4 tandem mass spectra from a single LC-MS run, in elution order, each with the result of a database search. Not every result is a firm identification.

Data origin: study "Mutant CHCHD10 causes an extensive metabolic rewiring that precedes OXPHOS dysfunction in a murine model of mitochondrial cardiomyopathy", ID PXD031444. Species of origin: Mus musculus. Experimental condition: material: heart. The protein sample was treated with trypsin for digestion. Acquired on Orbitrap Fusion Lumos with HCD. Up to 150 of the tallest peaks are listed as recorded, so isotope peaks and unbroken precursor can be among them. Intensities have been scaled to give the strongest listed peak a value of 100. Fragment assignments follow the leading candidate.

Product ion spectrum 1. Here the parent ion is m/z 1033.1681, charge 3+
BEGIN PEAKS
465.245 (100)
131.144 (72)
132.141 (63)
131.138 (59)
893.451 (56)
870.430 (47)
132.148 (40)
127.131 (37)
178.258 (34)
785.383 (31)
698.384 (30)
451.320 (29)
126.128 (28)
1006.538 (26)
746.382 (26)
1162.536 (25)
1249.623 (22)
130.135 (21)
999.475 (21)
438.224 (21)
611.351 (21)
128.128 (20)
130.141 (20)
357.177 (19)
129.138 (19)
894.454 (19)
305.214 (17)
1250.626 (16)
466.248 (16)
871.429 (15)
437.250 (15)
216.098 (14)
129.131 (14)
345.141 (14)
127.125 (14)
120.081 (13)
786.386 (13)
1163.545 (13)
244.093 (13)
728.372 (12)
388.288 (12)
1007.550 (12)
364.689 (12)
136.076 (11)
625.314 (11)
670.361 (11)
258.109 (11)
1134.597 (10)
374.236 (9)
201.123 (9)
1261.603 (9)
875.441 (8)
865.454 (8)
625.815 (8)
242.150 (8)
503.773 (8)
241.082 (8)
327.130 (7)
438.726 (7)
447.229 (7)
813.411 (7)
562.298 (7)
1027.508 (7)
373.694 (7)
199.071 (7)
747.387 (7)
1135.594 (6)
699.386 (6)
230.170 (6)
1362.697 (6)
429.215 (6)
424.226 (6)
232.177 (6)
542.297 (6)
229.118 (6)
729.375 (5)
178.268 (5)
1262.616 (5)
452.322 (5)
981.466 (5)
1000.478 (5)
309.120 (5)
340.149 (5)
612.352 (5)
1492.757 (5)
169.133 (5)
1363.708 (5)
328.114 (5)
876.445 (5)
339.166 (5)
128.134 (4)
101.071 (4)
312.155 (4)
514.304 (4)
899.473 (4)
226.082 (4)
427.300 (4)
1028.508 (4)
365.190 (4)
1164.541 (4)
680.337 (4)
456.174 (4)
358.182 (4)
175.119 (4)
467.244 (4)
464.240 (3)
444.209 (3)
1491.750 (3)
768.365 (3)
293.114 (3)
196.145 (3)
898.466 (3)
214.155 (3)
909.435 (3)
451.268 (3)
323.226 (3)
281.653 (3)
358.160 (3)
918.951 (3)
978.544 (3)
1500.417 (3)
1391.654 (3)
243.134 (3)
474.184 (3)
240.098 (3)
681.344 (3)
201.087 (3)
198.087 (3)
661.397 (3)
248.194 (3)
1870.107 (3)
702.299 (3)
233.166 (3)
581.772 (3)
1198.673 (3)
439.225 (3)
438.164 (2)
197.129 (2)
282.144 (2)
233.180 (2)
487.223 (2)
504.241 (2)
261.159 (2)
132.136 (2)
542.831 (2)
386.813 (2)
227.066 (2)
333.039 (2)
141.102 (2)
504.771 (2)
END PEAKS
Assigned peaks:
451.320 → y1 +K[TMTpro]
611.351 → y2 +C[Carbamidomethyl]
698.384 → y3 +S
813.411 → y4 +D
870.430 → y5 +G
999.475 → y6 +E
1162.536 → y7 +Y
581.772 → y7++
1261.603 → y8 +V
465.245 → b1 +[TMTpro]-C[Carbamidomethyl]
562.298 → b2 +P
746.382 → b4 +PS
893.451 → b5 +F
1006.538 → b6 +L
1134.597 → b7 +Q
1249.623 → b8 +D
1362.697 → b9 +I
1491.750 → b10 +E
981.466 → y6-H2O
728.372 → b4-H2O
875.441 → b5-H2O
437.250 → a1
865.454 → a5
978.544 → a6
198.087 → internal-SQ-H2O
201.123 → internal-DI-CO
214.155 → internal-LQ-CO
216.098 → internal-SQ
229.118 → internal-DI
233.166 → internal-FL-CO
240.098 → internal-QE-H2O
242.150 → internal-LQ
243.134 → internal-IE
244.093 → internal-QD
258.109 → internal-QE
261.159 → internal-FL
282.144 → internal-PPS
293.114 → internal-YE
327.130 → internal-ESQ-H2O
340.149 → internal-DIE-H2O
345.141 → internal-ESQ
357.177 → internal-LQD
358.160 → internal-DIE
429.215 → internal-PPSF
444.209 → internal-SQEV
474.184 → internal-ESQE
542.297 → internal-PPSFL
670.361 → internal-PPSFLQ
101.071 → immonium Q
120.081 → immonium F
136.076 → immonium Y
305.214 → intact tag
126.128 → reporter ion
127.125 → reporter ion
127.131 → reporter ion
128.128 → reporter ion
128.134 → reporter ion
129.131 → reporter ion
129.138 → reporter ion
130.135 → reporter ion
130.141 → reporter ion
131.138 → reporter ion
131.144 → reporter ion
132.136 → reporter ion
132.141 → reporter ion
132.148 → reporter ion
358.182 → internal-LQD M+1
452.322 → y1 M+1
466.248 → b1 M+1
612.352 → y2 M+1
699.386 → y3 M+1
729.375 → b4-H2O M+1
747.387 → b4 M+1
871.429 → y5 M+1
876.445 → b5-H2O M+1
894.454 → b5 M+1
1000.478 → y6 M+1
1007.550 → b6 M+1
1135.594 → b7 M+1
1163.545 → y7 M+1
1164.541 → y7 M+2
1250.626 → b8 M+1
1262.616 → y8 M+1
1363.708 → b9 M+1
1492.757 → b10 M+1
Peptide candidates:
* [TMTpro]-C[Carbamidomethyl]PPSFLQDIESQEVYEGDSC[Carbamidomethyl]K[TMTpro] isolated at M+1 | confident, 98%

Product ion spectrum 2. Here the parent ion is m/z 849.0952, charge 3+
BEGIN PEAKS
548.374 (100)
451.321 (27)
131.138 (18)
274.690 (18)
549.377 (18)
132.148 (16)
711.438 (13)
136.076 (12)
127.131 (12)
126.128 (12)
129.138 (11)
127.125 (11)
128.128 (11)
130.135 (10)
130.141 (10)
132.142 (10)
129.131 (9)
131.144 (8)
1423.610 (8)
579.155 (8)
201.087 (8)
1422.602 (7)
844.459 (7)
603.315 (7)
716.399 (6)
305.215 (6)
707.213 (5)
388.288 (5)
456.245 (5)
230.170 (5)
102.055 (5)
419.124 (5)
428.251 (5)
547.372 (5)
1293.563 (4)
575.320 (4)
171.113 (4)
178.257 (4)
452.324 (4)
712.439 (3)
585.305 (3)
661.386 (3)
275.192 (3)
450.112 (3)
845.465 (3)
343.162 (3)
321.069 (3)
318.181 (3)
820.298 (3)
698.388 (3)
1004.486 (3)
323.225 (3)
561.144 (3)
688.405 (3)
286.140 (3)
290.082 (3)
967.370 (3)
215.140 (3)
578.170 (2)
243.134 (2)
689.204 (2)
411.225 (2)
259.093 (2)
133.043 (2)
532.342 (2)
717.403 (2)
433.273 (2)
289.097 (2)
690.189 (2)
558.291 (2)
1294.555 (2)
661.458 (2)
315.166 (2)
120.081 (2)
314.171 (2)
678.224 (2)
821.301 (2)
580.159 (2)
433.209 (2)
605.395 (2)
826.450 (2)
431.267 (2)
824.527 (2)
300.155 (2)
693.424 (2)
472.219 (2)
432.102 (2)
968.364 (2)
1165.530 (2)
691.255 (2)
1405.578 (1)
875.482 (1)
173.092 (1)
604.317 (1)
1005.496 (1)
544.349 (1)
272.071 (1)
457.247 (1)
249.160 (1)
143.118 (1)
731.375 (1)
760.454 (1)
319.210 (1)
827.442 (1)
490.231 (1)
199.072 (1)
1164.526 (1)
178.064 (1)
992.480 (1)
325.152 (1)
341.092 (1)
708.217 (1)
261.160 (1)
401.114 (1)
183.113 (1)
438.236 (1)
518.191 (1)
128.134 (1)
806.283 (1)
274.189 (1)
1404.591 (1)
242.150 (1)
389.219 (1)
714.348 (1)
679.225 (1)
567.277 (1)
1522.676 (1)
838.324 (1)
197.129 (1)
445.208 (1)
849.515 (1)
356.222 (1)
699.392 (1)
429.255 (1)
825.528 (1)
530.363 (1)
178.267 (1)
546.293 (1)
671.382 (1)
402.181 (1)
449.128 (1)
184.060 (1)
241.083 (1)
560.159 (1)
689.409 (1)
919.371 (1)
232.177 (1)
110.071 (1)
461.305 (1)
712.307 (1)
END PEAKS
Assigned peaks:
451.321 → y1 +K[TMTpro]
548.374 → y2 +P
274.690 → y2++
711.438 → y3 +Y
356.222 → y3++
824.527 → y4 +L
171.113 → b2 +LG
286.140 → b3 +D
343.162 → b4 +G
456.245 → b5 +L
603.315 → b6 +F
716.399 → b7 +L
844.459 → b8 +Q
1004.486 → b9 +C[Carbamidomethyl]
1164.526 → b10 +C[Carbamidomethyl]
1293.563 → b11 +E
1422.602 → b12 +E
530.363 → y2-H2O
693.424 → y3-H2O
325.152 → b4-H2O
438.236 → b5-H2O
585.305 → b6-H2O
698.388 → b7-H2O
826.450 → b8-H2O
1404.591 → b12-H2O
1405.578 → b12-NH3
143.118 → a2
315.166 → a4
428.251 → a5
575.320 → a6
688.405 → a7
173.092 → internal-AE-CO
201.087 → internal-AE
215.140 → internal-EL-CO
241.083 → internal-EE-H2O
242.150 → internal-LQ
243.134 → internal-EL
259.093 → internal-EE
261.160 → internal-LF
272.071 → internal-C[Carbamidomethyl]E-H2O
289.097 → internal-QC[Carbamidomethyl]
290.082 → internal-C[Carbamidomethyl]E
300.155 → internal-EVA
314.171 → internal-AEL
318.181 → internal-GLF
321.069 → internal-C[Carbamidomethyl]C[Carbamidomethyl]
389.219 → internal-FLQ
401.114 → internal-C[Carbamidomethyl]EE-H2O
402.181 → internal-LQC[Carbamidomethyl]
419.124 → internal-C[Carbamidomethyl]EE
431.267 → internal-GLFL
432.102 → internal-C[Carbamidomethyl]C[Carbamidomethyl]E-H2O
433.209 → internal-DGLF
449.128 → internal-QC[Carbamidomethyl]C[Carbamidomethyl]
450.112 → internal-C[Carbamidomethyl]C[Carbamidomethyl]E
518.191 → internal-C[Carbamidomethyl]EEV
578.170 → internal-QC[Carbamidomethyl]C[Carbamidomethyl]E
579.155 → internal-C[Carbamidomethyl]C[Carbamidomethyl]EE
102.055 → immonium E
120.081 → immonium F
133.043 → immonium C(cam)
136.076 → immonium Y
305.215 → intact tag
126.128 → reporter ion
127.125 → reporter ion
127.131 → reporter ion
128.128 → reporter ion
128.134 → reporter ion
129.131 → reporter ion
129.138 → reporter ion
130.135 → reporter ion
130.141 → reporter ion
131.138 → reporter ion
131.144 → reporter ion
132.142 → reporter ion
132.148 → reporter ion
275.192 → y2++ M+1
429.255 → a5 M+1
452.324 → y1 M+1
457.247 → b5 M+1
549.377 → y2 M+1
580.159 → internal-C[Carbamidomethyl]C[Carbamidomethyl]EE M+1
604.317 → b6 M+1
689.409 → a7 M+1
699.392 → b7-H2O M+1
712.439 → y3 M+1
717.403 → b7 M+1
825.528 → y4 M+1
845.465 → b8 M+1
1005.496 → b9 M+1
1165.530 → b10 M+1
1294.555 → b11 M+1
1423.610 → b12 M+1
Peptide candidates:
* LGDGLFLQC[Carbamidomethyl]C[Carbamidomethyl]EEVAELYPK[TMTpro] | confident, 99%

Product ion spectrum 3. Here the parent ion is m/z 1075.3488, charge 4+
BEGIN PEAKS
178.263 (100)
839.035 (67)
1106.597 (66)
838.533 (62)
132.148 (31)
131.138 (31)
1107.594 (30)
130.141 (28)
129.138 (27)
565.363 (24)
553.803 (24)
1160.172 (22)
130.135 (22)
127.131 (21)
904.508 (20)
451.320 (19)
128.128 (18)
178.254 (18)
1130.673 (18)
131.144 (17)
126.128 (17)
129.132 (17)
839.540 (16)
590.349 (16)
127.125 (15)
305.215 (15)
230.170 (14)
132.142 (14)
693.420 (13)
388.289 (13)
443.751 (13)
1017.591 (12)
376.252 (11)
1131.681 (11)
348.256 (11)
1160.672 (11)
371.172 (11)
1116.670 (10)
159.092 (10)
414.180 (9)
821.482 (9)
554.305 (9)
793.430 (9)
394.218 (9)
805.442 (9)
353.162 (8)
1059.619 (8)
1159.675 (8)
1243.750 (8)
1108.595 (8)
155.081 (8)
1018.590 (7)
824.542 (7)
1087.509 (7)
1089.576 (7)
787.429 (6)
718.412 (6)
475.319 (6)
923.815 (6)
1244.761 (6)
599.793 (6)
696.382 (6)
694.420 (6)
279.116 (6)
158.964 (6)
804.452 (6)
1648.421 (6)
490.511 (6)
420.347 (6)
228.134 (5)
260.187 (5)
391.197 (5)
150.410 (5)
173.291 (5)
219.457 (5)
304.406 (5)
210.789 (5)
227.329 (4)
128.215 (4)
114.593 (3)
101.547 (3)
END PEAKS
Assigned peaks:
451.320 → y1 +K[TMTpro]
565.363 → y2 +N
693.420 → y3 +Q
821.482 → y4 +Q
1106.597 → y7 +PGM
553.803 → y7++
376.252 → b1 +[TMTpro]-A
475.319 → b2 +V
590.349 → b3 +D
718.412 → b4 +Q
805.442 → b5 +S
904.508 → b6 +V
1017.591 → b7 +L
1130.673 → b8 +L
1243.750 → b9 +L
838.533 → b10++ +K[TMTpro]
1059.619 → b14++
1159.675 → b16++ +LS
804.452 → y4-NH3
1089.576 → y7-NH3
787.429 → b5-H2O
348.256 → a1
155.081 → internal-PG
228.134 → internal-NL
353.162 → internal-PSW-H2O
371.172 → internal-PSW
391.197 → internal-IYN
414.180 → internal-PGMQ
159.092 → immonium W
305.215 → intact tag
126.128 → reporter ion
127.125 → reporter ion
127.131 → reporter ion
128.128 → reporter ion
129.132 → reporter ion
129.138 → reporter ion
130.135 → reporter ion
130.141 → reporter ion
131.138 → reporter ion
131.144 → reporter ion
132.142 → reporter ion
132.148 → reporter ion
554.305 → y7++ M+1
694.420 → y3 M+1
839.035 → b10++ M+1
839.540 → b10++ M+2
1018.590 → b7 M+1
1107.594 → y7 M+1
1108.595 → y7 M+2
1131.681 → b8 M+1
1160.172 → b16++ M+1
1160.672 → b16++ M+2
1244.761 → b9 M+1
Peptide candidates:
* [TMTpro]-AVDQSVLLLK[TMTpro]PESELSPSWIYNLPGMQQNK[TMTpro] isolated at M+1 | likely, 65%
* [TMTpro]-AVDQSVLLLK[TMTpro]PESELSPSWIYN[Deamidated]LPGMQQNK[TMTpro] | unlikely, 35%
Deamidation and a 13C precursor both add about 1 Da.

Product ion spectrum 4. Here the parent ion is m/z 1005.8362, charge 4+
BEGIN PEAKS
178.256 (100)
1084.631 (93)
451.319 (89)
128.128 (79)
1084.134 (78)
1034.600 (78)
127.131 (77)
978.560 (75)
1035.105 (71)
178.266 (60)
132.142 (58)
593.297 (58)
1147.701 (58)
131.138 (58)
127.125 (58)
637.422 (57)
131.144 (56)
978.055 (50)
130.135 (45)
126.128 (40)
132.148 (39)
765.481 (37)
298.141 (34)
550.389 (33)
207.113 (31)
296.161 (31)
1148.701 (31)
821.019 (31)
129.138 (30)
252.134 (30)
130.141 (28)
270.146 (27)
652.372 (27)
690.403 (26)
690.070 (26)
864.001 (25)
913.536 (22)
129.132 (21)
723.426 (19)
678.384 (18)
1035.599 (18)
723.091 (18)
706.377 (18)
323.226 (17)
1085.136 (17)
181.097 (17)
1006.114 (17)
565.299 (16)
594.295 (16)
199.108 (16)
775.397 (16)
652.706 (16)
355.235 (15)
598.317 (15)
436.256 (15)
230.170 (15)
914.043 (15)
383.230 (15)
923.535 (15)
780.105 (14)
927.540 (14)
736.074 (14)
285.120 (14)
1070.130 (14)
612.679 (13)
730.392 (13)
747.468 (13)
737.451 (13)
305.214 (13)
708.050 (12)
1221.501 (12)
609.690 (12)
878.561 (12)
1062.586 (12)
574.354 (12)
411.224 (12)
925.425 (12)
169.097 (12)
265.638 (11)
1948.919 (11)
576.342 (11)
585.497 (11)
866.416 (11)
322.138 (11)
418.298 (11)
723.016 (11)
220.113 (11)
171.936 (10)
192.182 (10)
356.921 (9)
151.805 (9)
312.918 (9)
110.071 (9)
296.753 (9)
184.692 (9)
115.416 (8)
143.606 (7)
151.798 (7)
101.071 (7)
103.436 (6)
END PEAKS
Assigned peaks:
451.319 → y1 +K[TMTpro]
550.389 → y2 +V
637.422 → y3 +S
765.481 → y4 +Q
878.561 → y5 +I
1147.701 → y8 +PTA
574.354 → y8++
418.298 → b1 +[TMTpro]-L
737.451 → b4 +ATF
923.535 → b5 +W
864.001 → b9++
576.342 → b9+++
913.536 → b10++ +V
978.055 → b11++ +E
652.372 → b11+++
1034.600 → b12++ +L
690.070 → b12+++
1084.134 → b13++ +V
723.091 → b13+++
747.468 → y4-H2O
252.134 → internal-TPA-H2O
270.146 → internal-TPA
296.161 → internal-PPT
298.141 → internal-PAE
383.230 → internal-IPTA
411.224 → internal-PAEI
593.297 → internal-PPTPAE
598.317 → internal-PTAIQS
101.071 → immonium Q
110.071 → immonium H
305.214 → intact tag
126.128 → reporter ion
127.125 → reporter ion
127.131 → reporter ion
128.128 → reporter ion
129.132 → reporter ion
129.138 → reporter ion
130.135 → reporter ion
130.141 → reporter ion
131.138 → reporter ion
131.144 → reporter ion
132.142 → reporter ion
132.148 → reporter ion
594.295 → internal-PPTPAE M+1
652.706 → b11+++ M+1
690.403 → b12+++ M+1
723.426 → b13+++ M+1
914.043 → b10++ M+1
978.560 → b11++ M+1
1035.105 → b12++ M+1
1035.599 → b12++ M+2
1084.631 → b13++ M+1
1085.136 → b13++ M+2
1148.701 → y8 M+1
Peptide candidates:
* [TMTpro]-LATFWHYAK[TMTpro]VELVPPTPAEIPTAIQSVK[TMTpro] isolated at M+1 | confident, 99%